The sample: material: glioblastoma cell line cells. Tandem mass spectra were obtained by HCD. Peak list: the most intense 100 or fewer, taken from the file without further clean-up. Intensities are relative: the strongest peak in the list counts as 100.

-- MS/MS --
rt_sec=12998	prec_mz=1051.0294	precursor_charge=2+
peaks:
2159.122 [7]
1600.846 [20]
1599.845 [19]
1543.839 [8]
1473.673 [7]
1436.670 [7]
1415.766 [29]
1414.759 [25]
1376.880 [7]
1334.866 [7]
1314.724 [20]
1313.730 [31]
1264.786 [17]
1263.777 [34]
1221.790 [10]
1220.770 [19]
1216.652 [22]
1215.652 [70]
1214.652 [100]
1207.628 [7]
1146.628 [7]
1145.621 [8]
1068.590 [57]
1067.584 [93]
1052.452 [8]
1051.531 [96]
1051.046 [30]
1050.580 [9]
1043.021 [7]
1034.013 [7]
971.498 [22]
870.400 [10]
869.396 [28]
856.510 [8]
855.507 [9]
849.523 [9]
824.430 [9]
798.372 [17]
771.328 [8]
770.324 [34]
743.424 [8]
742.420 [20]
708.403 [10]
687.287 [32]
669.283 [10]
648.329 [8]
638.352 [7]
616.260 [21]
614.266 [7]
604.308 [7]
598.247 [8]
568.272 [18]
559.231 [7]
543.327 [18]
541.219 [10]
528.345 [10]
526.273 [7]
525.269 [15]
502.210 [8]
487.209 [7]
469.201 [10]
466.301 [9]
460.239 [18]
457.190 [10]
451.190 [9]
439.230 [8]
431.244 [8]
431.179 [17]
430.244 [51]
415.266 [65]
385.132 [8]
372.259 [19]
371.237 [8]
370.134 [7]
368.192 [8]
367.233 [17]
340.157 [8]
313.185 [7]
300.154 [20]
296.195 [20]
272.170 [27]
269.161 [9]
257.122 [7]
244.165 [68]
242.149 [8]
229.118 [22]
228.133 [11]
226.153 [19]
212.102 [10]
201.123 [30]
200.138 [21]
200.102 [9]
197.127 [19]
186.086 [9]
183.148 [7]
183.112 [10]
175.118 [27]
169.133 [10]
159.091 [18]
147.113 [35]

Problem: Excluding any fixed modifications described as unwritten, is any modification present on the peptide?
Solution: No.

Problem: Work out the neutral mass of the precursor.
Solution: The m/z less the proton mass (1.00728), all multiplied by 2, is 2100.044 Da.

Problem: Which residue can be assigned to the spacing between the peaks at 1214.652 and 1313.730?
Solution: The gap comes to 99.078. The residue that fits is valine (V), residue mass 99.068.

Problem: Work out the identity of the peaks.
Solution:
y1 147.113
W immonium 159.091
int TV-18 183.112
int AGG 186.086
int GAA 200.102
int TV 201.123
y2-18 226.153
int VE 229.118
int LGA 242.149
y2 244.165
int AGGA 257.122
int VEA 300.154
int LGAA 313.185
y3 430.244
b4 431.179
y3 iso1 431.244
b5 502.210
b6-18 541.219
y4 543.327
b6 559.231
b7-18 598.247
b7 616.260
b8-18 669.283
b8 687.287
y7 742.420
y7 iso1 743.424
b9-18 770.324
b9-18 iso1 771.328
y8 855.507
y8 iso1 856.510
b10-18 869.396
b10-18 iso1 870.400
y10 1067.584
y10 iso1 1068.590
y11 1214.652
y11 iso1 1215.652
y11 iso2 1216.652
y12 1313.730
y12 iso1 1314.724
y13 1414.759
y13 iso1 1415.766
y16 1599.845
y16 iso1 1600.846

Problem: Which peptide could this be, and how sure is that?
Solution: {"SDVEAGGATVFPDLGAAIWPK": "99%"}